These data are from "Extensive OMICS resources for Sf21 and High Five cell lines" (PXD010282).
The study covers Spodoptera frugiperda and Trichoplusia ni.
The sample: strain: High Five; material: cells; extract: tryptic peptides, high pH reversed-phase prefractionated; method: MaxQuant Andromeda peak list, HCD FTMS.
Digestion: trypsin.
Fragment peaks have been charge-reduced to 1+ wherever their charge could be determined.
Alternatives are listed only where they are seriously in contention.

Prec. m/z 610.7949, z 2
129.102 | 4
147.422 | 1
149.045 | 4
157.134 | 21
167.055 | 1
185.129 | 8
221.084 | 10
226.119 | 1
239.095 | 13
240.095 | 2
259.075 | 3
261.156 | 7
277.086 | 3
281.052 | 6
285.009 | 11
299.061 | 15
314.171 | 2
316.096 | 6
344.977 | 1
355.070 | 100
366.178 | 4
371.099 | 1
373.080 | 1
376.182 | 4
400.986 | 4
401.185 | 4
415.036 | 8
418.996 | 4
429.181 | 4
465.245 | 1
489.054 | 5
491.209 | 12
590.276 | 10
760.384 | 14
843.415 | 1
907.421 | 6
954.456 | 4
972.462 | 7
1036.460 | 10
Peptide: AIEM(+15.99)GLVDDNK
Confidence: very strong
Competing matches: none close
Mods: oxidation on M4; Chemical formula: C50H85N13O20S; Calculated monoisotopic mass: 1219.5755 Da; Precursor error: -0.2 ppm; Matched intensity: 33%; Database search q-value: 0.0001; Protein: Uncharacterized protein LOC113494126 isoform X1 (LOC113494126, A0A7E5VIJ3); Position in protein: 2775-2785; Taxon: Trichoplusia ni; Order not fixed by the main ion series: A1-I2, G5-L6, N10-K11
Matched peaks:
  261.156 y2
  376.182 y3
  491.209 y4
  590.276 y5
  760.384 y7
  907.421 y8
  1036.460 y9
  185.129 b2
  314.171 b3
  129.102 y1-H2O
  843.415 y8-CH4SO
  972.462 y9-CH4SO
  157.134 a2